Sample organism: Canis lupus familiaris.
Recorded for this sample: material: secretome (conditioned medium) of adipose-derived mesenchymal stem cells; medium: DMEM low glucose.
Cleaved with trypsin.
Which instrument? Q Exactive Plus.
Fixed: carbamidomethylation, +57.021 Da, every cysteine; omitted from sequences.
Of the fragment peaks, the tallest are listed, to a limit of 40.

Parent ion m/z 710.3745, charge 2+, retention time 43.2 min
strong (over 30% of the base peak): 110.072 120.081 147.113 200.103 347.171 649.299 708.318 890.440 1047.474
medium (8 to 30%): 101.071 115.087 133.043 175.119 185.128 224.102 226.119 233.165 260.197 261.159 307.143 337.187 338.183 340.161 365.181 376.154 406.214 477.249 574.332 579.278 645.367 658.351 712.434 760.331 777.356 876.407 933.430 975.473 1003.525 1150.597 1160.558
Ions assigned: 147.113 (y1); 260.197 (y2); 347.171 (b3); 933.430 (b8); 1047.474 (b9); 1160.558 (b10)
Peptide: AKM[+15.9949]LEENTNILK
How sure: speculative
Also possible: nothing close
Measured neutral mass: 1418.734 Da